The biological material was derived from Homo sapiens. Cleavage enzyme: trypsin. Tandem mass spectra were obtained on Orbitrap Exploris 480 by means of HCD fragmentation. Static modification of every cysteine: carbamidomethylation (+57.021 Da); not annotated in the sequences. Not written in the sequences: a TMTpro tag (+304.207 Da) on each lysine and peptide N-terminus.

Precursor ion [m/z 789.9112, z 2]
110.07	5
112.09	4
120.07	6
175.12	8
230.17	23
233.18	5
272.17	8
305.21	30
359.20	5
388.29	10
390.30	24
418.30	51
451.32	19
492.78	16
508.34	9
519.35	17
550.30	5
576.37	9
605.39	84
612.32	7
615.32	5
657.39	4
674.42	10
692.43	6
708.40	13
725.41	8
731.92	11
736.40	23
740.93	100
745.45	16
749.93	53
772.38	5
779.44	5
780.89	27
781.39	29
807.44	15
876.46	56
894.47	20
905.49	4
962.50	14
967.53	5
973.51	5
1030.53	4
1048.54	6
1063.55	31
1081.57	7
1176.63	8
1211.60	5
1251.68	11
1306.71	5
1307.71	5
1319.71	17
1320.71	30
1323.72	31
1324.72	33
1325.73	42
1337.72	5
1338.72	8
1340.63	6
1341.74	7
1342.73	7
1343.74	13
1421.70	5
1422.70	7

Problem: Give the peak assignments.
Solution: 451.32 -> y(1); 508.34 -> y(2); 605.39 -> y(3); 418.30 -> b(1); 519.35 -> b(2); 576.37 -> b(3); 736.40 -> b(4); 807.44 -> b(5); 674.42 -> y(4)-H3PO4; 745.45 -> y(5)-H3PO4; 962.50 -> y(7)-H3PO4; 1063.55 -> y(8)-H3PO4; 876.46 -> b(6)-H3PO4; 973.51 -> b(7)-H3PO4; 1030.53 -> b(8)-H3PO4; 390.30 -> a(1); 708.40 -> a(4); 779.44 -> a(5); 740.93 -> precursor-H3PO4++; 305.21 -> whole tag

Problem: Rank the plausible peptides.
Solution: ITGCAS[Phospho]PGK (99%)

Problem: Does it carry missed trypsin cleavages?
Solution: The peptide contains none.

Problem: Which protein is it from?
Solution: T-complex protein 1 subunit delta (CCT4, P50991), residues 376 to 384.

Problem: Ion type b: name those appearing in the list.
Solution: b1, b2, b3, b4 and b5.